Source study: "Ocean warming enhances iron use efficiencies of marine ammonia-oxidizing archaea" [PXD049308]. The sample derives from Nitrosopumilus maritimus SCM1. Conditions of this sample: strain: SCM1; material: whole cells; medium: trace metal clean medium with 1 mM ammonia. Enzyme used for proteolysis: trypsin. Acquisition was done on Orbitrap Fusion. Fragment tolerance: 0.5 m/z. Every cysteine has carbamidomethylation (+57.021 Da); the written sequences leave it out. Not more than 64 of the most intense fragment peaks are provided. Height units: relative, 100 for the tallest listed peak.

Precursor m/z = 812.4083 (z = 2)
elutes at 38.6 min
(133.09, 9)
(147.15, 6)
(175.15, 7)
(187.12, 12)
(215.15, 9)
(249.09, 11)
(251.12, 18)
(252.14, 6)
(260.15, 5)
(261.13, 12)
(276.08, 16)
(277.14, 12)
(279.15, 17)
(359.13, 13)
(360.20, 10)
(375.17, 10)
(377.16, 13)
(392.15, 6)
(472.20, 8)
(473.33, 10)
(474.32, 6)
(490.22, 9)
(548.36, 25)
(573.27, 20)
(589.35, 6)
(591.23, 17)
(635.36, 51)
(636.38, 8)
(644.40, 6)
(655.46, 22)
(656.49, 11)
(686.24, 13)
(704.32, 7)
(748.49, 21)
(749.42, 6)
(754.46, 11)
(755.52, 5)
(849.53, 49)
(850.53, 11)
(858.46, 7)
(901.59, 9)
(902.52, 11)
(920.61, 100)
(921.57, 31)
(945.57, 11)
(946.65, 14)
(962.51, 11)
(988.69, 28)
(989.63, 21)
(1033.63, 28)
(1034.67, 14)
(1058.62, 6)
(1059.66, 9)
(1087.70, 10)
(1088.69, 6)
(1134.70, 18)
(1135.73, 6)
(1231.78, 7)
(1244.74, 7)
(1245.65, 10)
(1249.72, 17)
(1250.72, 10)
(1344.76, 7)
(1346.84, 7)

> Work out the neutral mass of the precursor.
Applying (m/z − 1.00728) × 2 yields 1622.802 Da.

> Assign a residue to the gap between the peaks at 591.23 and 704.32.
The residue mass of leucine or isoleucine (L/I) is 113.08, which matches the gap of 113.09.

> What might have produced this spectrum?
DVCDTIATISPYIR (99%)

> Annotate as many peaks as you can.
y1+	175.15
a2+	187.12
b2+	215.15
b3+	375.17
b4-H2O+	472.20
b4+	490.22
y4+	548.36
b5-H2O+	573.27
b5+	591.23
y5+	635.36
y5+ M+1	636.38
b6-H2O+	686.24
b6+	704.32
y6+	748.49
y6+ M+1	749.42
y7+	849.53
y7+ M+1	850.53
b8-H2O+	858.46
y8-H2O+	902.52
y8+	920.61
y8+ M+1	921.57
y9+	1033.63
y9+ M+1	1034.67
b10-H2O+	1058.62
y10+	1134.70
y10+ M+1	1135.73
y11-H2O+	1231.78
y11+	1249.72
y11+ M+1	1250.72